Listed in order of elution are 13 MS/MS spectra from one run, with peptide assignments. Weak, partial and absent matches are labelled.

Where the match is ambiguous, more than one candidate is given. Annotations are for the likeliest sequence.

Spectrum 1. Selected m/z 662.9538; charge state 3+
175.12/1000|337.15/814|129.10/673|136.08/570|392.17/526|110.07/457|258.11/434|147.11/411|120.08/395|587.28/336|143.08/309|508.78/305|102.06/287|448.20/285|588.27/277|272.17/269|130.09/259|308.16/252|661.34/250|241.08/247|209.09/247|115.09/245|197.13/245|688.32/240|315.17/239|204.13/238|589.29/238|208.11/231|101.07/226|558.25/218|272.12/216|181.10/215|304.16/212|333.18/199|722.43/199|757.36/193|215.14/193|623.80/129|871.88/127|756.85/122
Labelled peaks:
mz,ion
175.12,y1
304.16,y2
508.78,y8 2+
623.80,y10 2+
688.32,y11 2+
756.85,y12 2+
871.88,y14 2+
102.06,E immonium
110.07,H immonium
Candidate: NEDDHEDDSLRENLER selected as M+1 (high, 90%)
Explained intensity: 23% | Bond coverage: 7 of 15 | Stretches of unproven order: N1-E2, S9-L14

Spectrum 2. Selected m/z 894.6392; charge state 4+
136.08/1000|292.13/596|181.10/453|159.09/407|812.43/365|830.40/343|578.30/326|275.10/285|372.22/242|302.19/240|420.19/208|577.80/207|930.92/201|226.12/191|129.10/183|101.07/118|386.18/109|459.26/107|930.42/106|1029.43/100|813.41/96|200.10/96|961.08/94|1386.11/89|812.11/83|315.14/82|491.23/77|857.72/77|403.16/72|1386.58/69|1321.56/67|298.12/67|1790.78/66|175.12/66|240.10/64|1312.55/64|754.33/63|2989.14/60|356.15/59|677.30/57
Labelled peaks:
mz,ion
372.22,y3
459.26,y4
812.43,y7
577.80,y10 2+
930.42,y17 2+
292.13,b2
420.19,b3
491.23,b4
677.30,b5
129.10,y1-H2O
1312.55,y24-NH3 2+
275.10,b2-NH3
403.16,b3-NH3
200.10,QA internal
226.12,PQ internal
315.14,WQ internal
386.18,QAW internal
101.07,Q immonium
136.08,Y immonium
159.09,W immonium
578.30,y10 2+ isotope
930.92,y17 2+ isotope
Candidate: YQQAWQEATEDNNHTSSEGEDARDPQQSPQK selected as M+1 (low, 50%); alternatively YQQAWQEATEDNN[+0.9840]HTSSEGEDARDPQQSPQK (very low, 15%); alternatively YQQAWQEATEDN[+0.9840]NHTSSEGEDARDPQQSPQK (very low, 15%)
A deamidated peptide is hard to tell from a heavier isotope of the unmodified one.

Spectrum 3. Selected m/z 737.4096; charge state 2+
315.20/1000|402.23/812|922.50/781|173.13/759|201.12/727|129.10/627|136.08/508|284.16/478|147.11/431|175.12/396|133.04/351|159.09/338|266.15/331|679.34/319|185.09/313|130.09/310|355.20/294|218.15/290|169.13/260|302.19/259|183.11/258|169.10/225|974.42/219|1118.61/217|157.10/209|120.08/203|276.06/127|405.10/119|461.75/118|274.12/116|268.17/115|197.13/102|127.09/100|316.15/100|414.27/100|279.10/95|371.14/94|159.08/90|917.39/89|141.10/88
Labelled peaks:
mz,ion
147.11,y1
922.50,y8
461.75,y8 2+
1118.61,y10
185.09,b2
284.16,b3
355.20,b4
129.10,y1-H2O
130.09,y1-NH3
266.15,b3-H2O
157.10,a2
268.17,PVA internal
679.34,PPVQQE internal
Candidate: SPVAPVPPVQQEPK selected as M+1 (moderate, 75%)

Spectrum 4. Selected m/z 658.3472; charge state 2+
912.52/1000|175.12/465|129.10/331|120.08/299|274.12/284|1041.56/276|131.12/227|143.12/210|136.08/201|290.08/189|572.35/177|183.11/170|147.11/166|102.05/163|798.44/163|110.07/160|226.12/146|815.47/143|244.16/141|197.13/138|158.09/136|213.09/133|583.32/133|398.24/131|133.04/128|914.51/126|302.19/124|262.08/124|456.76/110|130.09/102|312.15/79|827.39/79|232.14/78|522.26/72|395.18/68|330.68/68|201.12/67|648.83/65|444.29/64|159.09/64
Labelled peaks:
mz,ion
175.12,y1
232.14,y2
444.29,y4
572.35,y5
815.47,y8
912.52,y9
456.76,y9 2+
1041.56,y10
274.12,b2
158.09,y1-NH3
798.44,y8-NH3
262.08,C[+57.0215]E-CO internal
290.08,C[+57.0215]E internal
398.24,QVIG internal
102.05,E immonium
133.04,C(cam) immonium
Candidate: IC[+57.0215]EPGSVQVIGR selected as M+1 (very high, 99%)
Explained intensity: 52% | Bond coverage: 7 of 11 | Stretches of unproven order: I1-C2, G5-V7, V9-I10

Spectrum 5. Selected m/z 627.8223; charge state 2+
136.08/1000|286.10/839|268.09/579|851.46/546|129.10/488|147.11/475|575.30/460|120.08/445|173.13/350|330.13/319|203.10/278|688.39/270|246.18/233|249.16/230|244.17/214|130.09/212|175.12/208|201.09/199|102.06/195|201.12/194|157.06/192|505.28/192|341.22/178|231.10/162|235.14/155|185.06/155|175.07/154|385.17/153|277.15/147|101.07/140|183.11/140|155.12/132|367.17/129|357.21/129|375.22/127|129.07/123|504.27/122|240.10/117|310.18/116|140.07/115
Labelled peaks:
mz,ion
147.11,y1
246.18,y2
375.22,y3
504.27,y4
575.30,y5
688.39,y6
851.46,y7
129.10,y1-H2O
130.09,y1-NH3
357.21,y3-H2O
185.06,b2-H2O
286.10,b3-H2O
385.17,b4-H2O
175.07,a2
173.13,TV-CO internal
183.11,TV-H2O internal
201.09,AE internal
201.12,TV internal
249.16,YI-CO internal
277.15,YI internal
330.13,AEE internal
102.06,E immonium
136.08,Y immonium
Candidate: DSTVYIAEEVK selected as M+1 (very high, 99%)
Explained intensity: 67% | Bond coverage: 7 of 10 | Stretches of unproven order: D1-V4

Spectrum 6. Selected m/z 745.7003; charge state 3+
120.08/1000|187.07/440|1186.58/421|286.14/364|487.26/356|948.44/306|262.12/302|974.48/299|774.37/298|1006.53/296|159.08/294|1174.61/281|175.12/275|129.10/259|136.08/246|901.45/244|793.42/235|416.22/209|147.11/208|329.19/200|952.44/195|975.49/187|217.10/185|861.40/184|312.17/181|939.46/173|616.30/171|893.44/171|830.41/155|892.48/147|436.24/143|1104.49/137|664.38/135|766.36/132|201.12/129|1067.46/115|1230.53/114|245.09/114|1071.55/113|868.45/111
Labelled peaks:
mz,ion
175.12,y1
329.19,y3
416.22,y4
487.26,y5
616.30,y6
774.37,y8
861.40,y9
948.44,y10
974.48,y20 2+
187.07,b2
286.14,b3
1071.55,b11
1186.58,b12
312.17,y3-NH3
901.45,y18-H2O 2+
159.08,a2
120.08,F immonium
Candidate: DAVAGTRPFGVDVSSGTEASPGR selected as M+2 (very high, 99%)
Explained intensity: 56% | Bond coverage: 12 of 22 | Stretches of unproven order: D1-A2, A4-V11, G16-T17, P21-G22

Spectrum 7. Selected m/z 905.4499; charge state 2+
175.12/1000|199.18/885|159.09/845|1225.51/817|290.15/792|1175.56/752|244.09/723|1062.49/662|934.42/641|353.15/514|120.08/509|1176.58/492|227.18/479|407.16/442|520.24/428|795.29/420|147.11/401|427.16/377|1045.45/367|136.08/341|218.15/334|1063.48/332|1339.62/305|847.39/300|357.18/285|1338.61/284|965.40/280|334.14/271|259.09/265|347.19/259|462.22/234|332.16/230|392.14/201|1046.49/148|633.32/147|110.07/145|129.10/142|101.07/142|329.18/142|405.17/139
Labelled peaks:
mz,ion
175.12,y1
290.15,y2
405.17,y3
847.39,y7
934.42,y8
1062.49,y9
1175.56,y10
1338.61,y11
227.18,b2
633.32,b5
1176.58,b10
1045.45,y9-NH3
199.18,a2
244.09,DQ internal
329.18,LQS internal
357.18,IDQ internal
407.16,DQY internal
520.24,IDQY internal
101.07,Q immonium
136.08,Y immonium
1339.62,y11 isotope
Candidate: IIDQYLQSSQNLDDR selected as M+2 (very high, 99%)
Explained intensity: 59% | Bond coverage: 10 of 14 | Stretches of unproven order: D3-Q4, S9-Q10, N11-L12

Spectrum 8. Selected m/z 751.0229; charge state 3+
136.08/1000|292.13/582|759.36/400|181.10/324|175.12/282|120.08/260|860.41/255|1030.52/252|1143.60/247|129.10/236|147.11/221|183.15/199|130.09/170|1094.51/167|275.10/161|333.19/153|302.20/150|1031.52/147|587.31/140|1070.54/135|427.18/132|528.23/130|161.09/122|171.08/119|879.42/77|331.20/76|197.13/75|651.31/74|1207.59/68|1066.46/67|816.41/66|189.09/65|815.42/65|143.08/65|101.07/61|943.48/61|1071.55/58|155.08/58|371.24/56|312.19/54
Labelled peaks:
mz,ion
147.11,y1
333.19,y2
759.36,y6
860.41,y7
1070.54,y9
189.09,b2
1066.46,b10
129.10,y1-H2O
130.09,y1-NH3
171.08,b2-H2O
161.09,a2
120.08,F immonium
Candidate: STADEKFDTANPITPEAEWK selected as M+1 (high, 85%)
Explained intensity: 31% | Bond coverage: 7 of 19 | Stretches of unproven order: S1-T2, A3-A10, P12-I13, P15-E18

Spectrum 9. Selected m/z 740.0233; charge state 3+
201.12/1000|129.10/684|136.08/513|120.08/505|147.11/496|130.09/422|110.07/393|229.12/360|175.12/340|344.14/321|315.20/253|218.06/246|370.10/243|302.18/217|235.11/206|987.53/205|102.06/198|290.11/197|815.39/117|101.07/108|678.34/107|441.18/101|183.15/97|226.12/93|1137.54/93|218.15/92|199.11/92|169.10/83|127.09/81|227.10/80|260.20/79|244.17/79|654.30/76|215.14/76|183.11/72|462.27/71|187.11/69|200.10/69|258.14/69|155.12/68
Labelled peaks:
mz,ion
147.11,y1
218.15,y2
315.20,y3
462.27,y4
678.34,y6
229.12,b2
344.14,b3
129.10,y1-H2O
130.09,y1-NH3
201.12,a2
169.10,PA internal
226.12,GPA internal
235.11,SF internal
258.14,EK internal
102.06,E immonium
110.07,H immonium
120.08,F immonium
Candidate: DIDFEKDGPALEAHESFPAK selected as M+2 (high, 90%)
Explained intensity: 62% | Bond coverage: 7 of 19 | Stretches of unproven order: D1-I2, F4-H14, E15-S16

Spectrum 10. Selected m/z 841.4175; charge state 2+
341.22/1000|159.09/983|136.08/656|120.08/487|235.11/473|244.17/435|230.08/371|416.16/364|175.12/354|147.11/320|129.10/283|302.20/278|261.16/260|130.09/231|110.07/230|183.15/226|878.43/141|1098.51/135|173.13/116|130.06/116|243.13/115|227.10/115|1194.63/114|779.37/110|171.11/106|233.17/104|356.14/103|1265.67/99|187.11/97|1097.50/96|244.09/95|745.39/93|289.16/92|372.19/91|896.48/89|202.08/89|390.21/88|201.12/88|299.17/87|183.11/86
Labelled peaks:
mz,ion
147.11,y1
244.17,y2
341.22,y3
896.48,y8
1194.63,y11
1265.67,y12
230.08,b2
416.16,b3
129.10,y1-H2O
130.09,y1-NH3
202.08,a2
171.11,GI internal
227.10,EP internal
159.09,W immonium
Candidate: NDWAGIQNALQEPPK selected as M+1 (very high, 98%)
Explained intensity: 49% | Bond coverage: 7 of 14 | Stretches of unproven order: N1-D2, G5-Q7, N8-E12

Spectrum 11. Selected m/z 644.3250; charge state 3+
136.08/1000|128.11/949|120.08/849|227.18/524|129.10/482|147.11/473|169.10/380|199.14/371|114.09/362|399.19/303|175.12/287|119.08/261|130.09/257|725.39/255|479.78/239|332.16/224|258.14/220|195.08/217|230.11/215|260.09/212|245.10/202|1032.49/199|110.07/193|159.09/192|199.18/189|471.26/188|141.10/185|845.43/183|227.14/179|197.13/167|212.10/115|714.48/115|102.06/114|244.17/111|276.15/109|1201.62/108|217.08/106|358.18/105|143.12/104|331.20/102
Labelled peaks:
mz,ion
147.11,y1
244.17,y2
331.20,y3
725.39,y7
1201.62,y11
227.14,b2
399.19,b4
129.10,y1-H2O
130.09,y1-NH3
128.11,a1
199.14,a2
141.10,PA-CO internal
169.10,PA internal
217.08,DT internal
258.14,GTV internal
332.16,PAY internal
110.07,H immonium
120.08,F immonium
136.08,Y immonium
Candidate: [+42.0106]-LAGDPAYFDTLGTVHSPK (low, 40%)

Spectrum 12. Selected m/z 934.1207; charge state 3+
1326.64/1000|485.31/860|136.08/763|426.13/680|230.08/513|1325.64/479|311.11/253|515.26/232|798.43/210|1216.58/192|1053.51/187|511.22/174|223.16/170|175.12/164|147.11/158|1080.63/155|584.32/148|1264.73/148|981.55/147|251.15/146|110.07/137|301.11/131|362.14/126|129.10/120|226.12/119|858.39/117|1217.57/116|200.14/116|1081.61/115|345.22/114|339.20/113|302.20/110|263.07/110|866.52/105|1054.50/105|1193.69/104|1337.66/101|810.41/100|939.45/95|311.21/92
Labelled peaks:
mz,ion
147.11,y1
485.31,y5
798.43,y8
251.15,b2
584.32,b5
810.41,b7
939.45,b8
1053.51,b9
1216.58,b10
129.10,y1-H2O
223.16,a2
226.12,PGA internal
339.20,PGAI internal
110.07,H immonium
136.08,Y immonium
Candidate: HIVFSPEENYILTNNDDPTDPGAIK selected as M+1 (high, 85%)
Explained intensity: 39% | Bond coverage: 9 of 24 | Stretches of unproven order: H1-I2, V3-S5, P6-E7, I11-D17, P18-D20, P21-I24

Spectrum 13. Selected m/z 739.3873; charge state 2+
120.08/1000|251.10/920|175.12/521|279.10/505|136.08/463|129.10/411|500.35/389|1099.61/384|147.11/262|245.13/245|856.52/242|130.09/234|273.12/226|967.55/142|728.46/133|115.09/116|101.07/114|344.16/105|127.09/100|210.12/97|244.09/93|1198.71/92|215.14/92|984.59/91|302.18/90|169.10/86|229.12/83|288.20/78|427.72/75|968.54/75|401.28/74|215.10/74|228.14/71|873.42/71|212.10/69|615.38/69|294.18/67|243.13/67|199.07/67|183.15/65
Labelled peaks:
mz,ion
175.12,y1
288.20,y2
401.28,y3
500.35,y4
615.38,y5
728.46,y6
856.52,y7
984.59,y8
1099.61,y9
279.10,b2
967.55,y8-NH3
251.10,a2
215.10,VD internal
244.09,DQ internal
101.07,Q immonium
136.08,Y immonium
Candidate: DYVDQQLDVLIR selected as M+1 (very high, 99%)
Explained intensity: 53% | Bond coverage: 10 of 11 | Stretches of unproven order: D1-Y2

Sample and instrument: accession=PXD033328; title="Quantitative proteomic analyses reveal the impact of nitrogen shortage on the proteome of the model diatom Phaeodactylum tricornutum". The sample originates from Phaeodactylum tricornutum. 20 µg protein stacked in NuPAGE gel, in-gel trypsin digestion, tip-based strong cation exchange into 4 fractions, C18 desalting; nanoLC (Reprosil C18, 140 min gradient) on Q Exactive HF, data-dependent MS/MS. Sample details: strain: Pt1 CCMP2561; material: cells; time: 7 days. Enzyme used for proteolysis: trypsin. The measurements used Q Exactive HF as the mass spectrometer and HCD for fragmentation.